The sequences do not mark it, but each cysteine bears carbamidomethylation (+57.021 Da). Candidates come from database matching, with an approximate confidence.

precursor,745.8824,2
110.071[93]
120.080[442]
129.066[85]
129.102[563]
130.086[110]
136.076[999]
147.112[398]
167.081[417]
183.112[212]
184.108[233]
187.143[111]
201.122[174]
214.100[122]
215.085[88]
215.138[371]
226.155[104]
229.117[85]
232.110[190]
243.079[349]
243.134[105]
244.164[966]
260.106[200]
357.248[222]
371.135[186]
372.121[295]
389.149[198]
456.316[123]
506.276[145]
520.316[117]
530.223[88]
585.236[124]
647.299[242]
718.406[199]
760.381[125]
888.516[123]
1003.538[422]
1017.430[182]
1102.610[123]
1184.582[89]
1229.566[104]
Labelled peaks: 244.164 y2+ | 129.102 y1-H2O+ | 120.080 imm F | 1003.538 y9+ | 147.112 y1+ | 243.079 b2-NH3+ | 372.121 b3-NH3+ | 357.248 y3+ | 260.106 b2+ | 718.406 y6+ | 389.149 b3+ | 232.110 a2+ | 371.135 b3-H2O+ | 1017.430 b9-H2O+ | 201.122 internal EV-CO | 585.236 b5-H2O+ | 888.516 y8+ | 1102.610 y10+ | 456.316 y4+ | 130.086 y1-NH3+ | 226.155 y2-H2O+ | 229.117 internal EV
Best match: QMEVDGIFDVLPK (confidence 99%)
PTMs: none; Chemical formula: C67H107N15O21S; Precursor error: +1.1 ppm; Bond coverage: 9 of 12; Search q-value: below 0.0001; Observed mass: 1489.750 Da; Order not fixed by the main ion series: Q1-M2, G6-I7, F8-D9

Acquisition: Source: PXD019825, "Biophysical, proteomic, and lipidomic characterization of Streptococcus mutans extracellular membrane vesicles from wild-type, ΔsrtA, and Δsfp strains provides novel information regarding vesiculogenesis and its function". Material from Streptococcus mutans serotype C was analysed. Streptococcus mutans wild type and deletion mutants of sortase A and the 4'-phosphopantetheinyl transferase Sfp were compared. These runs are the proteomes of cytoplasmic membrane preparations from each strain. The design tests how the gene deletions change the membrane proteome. Recorded for this sample: material: cytoplasmic membrane; medium: Terleckyj defined medium; genotype: srtA deletion. The digest was prepared with trypsin. Recorded on Q Exactive HF.